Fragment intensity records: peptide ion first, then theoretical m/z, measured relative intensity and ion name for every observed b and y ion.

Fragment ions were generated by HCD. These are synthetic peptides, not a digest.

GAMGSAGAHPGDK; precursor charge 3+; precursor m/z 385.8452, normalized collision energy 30
129.066	348	b2
147.113	545	y1
262.140	52	y2
319.161	70	y3
341.169	205	y7(2+)
376.688	418	y8(2+)
416.214	999	y4
420.204	205	y9(2+)
448.715	214	y10(2+)
553.273	205	y5
624.310	116	y6
681.331	623	y7
752.369	335	y8
896.422	84	y10

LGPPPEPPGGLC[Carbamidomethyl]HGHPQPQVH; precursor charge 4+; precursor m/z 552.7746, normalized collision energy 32
156.077	486	y1
255.145	210	y2
268.166	85	b3
353.188	270	y6(2+)
365.218	81	b4
399.517	54	y10(3+)
437.212	128	y11(3+)
450.228	58	y8(2+)
480.257	539	y4
507.577	158	y14(3+)
518.757	48	y9(2+)
534.261	60	b16(3+)
539.928	999	y15(3+)
591.314	154	b6
598.773	98	y10(2+)
615.293	45	y17(3+)
647.644	712	y18(3+)
683.825	62	y12(2+)
683.832	62	b14(2+)
705.368	300	y6
712.336	99	y13(2+)
760.862	434	y14(2+)
809.389	363	y15(2+)
842.441	67	b9
899.448	61	y8
899.462	61	b10
922.436	55	y17(2+)
970.963	73	y18(2+)

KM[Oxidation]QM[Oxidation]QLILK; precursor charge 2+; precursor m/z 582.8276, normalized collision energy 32
147.113	837	y1
260.197	999	y2
276.138	70	b2
340.149	232	b5(2+)
373.281	183	y3
396.691	190	b6(2+)
404.196	24	b3
445.262	16	y7(2+)
453.233	50	b7(2+)
486.365	72	y4
509.775	10	b8(2+)
614.424	52	y5
679.290	258	b5
761.459	71	y6
792.374	326	b6
889.518	166	y7
905.458	325	b7
1018.542	105	b8
1036.553	130	y8

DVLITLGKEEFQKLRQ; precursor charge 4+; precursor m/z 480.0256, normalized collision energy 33
147.076	47	y1
215.103	191	b2
272.682	16	y4(2+)
303.178	41	y2
328.187	22	b3
336.711	8	y5(2+)
410.245	30	y6(2+)
416.262	57	y3
421.567	10	y10(3+)
459.261	61	y11(3+)
474.767	14	y7(2+)
492.944	217	y12(3+)
530.638	183	y13(3+)
539.288	46	y8(2+)
544.357	72	y4
568.333	216	y14(3+)
603.336	49	y9(2+)
623.340	37	b11(2+)
631.846	444	y10(2+)
672.415	52	y5
688.388	302	y11(2+)
738.912	999	y12(2+)
795.454	80	y13(2+)
819.484	28	y6
948.526	33	y7
1077.569	53	y8
1262.685	15	y10